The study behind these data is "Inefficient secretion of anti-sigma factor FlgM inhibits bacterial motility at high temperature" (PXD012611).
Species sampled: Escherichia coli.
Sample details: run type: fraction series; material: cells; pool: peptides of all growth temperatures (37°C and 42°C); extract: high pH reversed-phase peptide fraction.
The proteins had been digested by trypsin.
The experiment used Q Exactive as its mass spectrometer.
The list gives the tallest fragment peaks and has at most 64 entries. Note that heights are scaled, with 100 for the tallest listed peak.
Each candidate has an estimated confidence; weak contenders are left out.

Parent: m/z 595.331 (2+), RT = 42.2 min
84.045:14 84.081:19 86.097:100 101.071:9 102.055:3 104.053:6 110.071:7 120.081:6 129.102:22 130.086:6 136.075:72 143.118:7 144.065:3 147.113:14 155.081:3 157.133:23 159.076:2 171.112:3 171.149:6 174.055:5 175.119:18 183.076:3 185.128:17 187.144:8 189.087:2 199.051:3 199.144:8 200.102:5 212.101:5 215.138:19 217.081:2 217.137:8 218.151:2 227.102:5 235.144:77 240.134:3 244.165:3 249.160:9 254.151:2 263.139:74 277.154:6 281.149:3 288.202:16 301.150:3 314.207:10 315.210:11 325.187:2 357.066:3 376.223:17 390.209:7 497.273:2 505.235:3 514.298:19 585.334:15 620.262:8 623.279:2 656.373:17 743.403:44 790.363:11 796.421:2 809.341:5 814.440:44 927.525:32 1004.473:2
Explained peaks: 175.119 y1, 288.202 y2, 514.298 y4, 585.334 y5, 656.373 y6, 743.403 y7, 814.440 y8, 927.525 y9, 263.139 b2, 376.223 b3, 497.273 y4-NH3, 235.144 a2, 157.133 internal-LA-CO, 159.076 internal-AS, 185.128 internal-LA, 227.102 internal-PE, 240.134 internal-AAP, 249.160 internal-YL-CO, 277.154 internal-YL, 301.150 internal-ASAA, 84.045 immonium E-H2O, 86.097 immonium L/I, 102.055 immonium E, 136.075 immonium Y
Peptide: VYLASAAPEIR
Est. probability: 99%
Chemical formula: C54H88N14O16; Explained intensity: 71%; Backbone bonds with an ion: 8 of 10; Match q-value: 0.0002; Source protein: Amidophosphoribosyltransferase (purF, P0AG16); Position in protein: 391-401; Species: Escherichia coli; Neutral mass: 1188.647 Da; Stretches of unproven order: V1-Y2, P8-E9
Probable co-eluting peptide: DVHEAAADALGLDDSQR, charge 3, m/z 594.95; its peaks: 390.209 y3, 505.235 y4, 620.262 y5, 623.279 b6, 790.363 y7, 809.341 b8